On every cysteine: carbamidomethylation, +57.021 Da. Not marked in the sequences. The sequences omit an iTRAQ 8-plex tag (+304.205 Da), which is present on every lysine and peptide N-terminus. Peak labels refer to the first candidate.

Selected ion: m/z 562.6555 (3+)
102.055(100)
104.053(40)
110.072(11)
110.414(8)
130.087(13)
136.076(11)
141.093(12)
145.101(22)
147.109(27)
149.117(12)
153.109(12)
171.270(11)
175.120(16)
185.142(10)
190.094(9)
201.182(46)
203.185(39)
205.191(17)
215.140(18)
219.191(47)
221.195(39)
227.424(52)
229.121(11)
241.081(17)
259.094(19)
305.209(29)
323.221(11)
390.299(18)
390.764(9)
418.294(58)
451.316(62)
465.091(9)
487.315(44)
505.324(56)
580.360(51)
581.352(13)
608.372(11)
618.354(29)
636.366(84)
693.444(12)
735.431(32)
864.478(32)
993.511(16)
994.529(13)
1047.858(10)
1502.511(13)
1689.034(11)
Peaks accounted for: 102.055 -> imm. E, 104.053 -> imm. M, 305.209 -> tag ion, 390.299 -> a_1, 418.294 -> b_1, 451.316 -> y_1, 487.315 -> b_2-H2O, 505.324 -> b_2, 580.360 -> y_2, 608.372 -> a_3, 618.354 -> b_3-H2O, 636.366 -> b_3, 693.444 -> y_3, 735.431 -> b_4, 864.478 -> b_5, 993.511 -> b_6
Putative peptide: ISMVEELEK
Conf.: 0.99
Alternatives: none
Modifications: only the fixed ones
Molecular formula: C60[13C]14H128N16[15N]2O23S
Theoretical neutral mass: 1684.9531 Da
Error: -5.0 ppm
Explained intensity: 54%
Bond coverage: 8 of 8
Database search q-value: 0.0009

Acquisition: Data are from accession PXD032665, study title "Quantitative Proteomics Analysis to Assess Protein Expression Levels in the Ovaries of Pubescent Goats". This one is from Capra hircus. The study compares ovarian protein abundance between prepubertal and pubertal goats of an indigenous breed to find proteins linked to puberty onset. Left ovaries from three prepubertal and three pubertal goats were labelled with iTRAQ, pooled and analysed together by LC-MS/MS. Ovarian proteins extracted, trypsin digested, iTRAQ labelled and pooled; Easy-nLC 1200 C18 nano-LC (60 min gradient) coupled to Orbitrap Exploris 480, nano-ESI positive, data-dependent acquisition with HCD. Recorded for this sample: strain: Anhui white goat; material: ovary; itraq mix: prepubertal and pubertal ovaries. The digest was prepared with trypsin.